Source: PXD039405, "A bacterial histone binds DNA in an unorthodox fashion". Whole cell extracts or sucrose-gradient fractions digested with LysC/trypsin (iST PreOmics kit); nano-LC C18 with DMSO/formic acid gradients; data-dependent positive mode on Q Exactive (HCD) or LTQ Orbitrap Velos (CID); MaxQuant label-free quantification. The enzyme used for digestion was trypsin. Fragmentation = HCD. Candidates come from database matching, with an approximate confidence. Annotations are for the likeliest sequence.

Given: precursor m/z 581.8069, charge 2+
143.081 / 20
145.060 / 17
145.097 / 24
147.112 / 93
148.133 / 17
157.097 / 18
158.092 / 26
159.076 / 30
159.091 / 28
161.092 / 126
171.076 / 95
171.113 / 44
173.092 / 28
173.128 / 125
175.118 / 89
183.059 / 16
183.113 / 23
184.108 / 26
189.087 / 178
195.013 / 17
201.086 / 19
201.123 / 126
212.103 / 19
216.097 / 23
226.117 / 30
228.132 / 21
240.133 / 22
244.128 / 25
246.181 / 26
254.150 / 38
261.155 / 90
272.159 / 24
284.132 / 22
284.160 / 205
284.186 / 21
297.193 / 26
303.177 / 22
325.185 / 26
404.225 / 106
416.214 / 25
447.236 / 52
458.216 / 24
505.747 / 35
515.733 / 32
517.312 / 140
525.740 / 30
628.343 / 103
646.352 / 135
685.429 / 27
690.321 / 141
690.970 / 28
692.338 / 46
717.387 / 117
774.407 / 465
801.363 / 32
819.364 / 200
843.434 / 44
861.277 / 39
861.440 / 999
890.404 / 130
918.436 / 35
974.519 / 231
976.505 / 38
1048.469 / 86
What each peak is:
861.440: y8
774.407: y7
974.519: y9
284.160: b3-H2O
189.087: b2
517.312: y4
646.352: y5
201.123: internal SL
161.092: a2
173.128: internal SL-CO
717.387: y6
404.225: y3
628.343: y5-H2O
171.076: b2-H2O
175.118: y1
843.434: y8-H2O
173.092: internal AE-CO
158.092: y1-NH3
183.113: internal SL-H2O
216.097: internal SGA
303.177: y2
201.086: internal AE
145.060: internal SG
Candidate: TSLSGAELTQR (prob. 0.99)
Formula: C47H83N15O19 | Calculated mass: 1161.5990 Da | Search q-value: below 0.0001 | Protein's organism: Bdellovibrio bacteriovorus | Observed mass: 1161.599 Da